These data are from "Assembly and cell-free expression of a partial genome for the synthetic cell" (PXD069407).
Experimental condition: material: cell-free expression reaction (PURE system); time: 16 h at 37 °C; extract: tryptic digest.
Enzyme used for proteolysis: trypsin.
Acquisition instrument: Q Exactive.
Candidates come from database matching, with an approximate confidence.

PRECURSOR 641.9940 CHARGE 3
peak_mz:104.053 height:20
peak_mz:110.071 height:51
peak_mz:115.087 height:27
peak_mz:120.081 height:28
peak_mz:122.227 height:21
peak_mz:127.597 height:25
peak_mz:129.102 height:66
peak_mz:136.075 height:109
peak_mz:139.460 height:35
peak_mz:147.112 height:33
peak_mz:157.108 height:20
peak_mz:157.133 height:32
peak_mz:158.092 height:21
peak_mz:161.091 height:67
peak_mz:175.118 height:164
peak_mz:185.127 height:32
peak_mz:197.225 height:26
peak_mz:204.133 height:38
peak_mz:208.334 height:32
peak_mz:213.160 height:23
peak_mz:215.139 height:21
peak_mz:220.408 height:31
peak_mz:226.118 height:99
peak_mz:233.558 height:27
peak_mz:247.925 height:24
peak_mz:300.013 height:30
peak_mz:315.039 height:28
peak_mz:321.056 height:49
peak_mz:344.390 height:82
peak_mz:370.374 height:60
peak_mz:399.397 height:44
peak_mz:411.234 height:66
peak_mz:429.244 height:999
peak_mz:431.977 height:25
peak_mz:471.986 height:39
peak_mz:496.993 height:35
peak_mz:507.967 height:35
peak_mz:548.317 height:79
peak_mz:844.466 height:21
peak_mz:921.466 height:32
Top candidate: SGGGVRRGFEGGQMPLYR
Certainty: 60%
Other candidates: n/a
Ion assignments:
175.118: y1+
548.317: y4+
921.466: y8+
157.108: y1-H2O+
158.092: y1-NH3+
104.053: M immonium
120.081: F immonium
136.075: Y immonium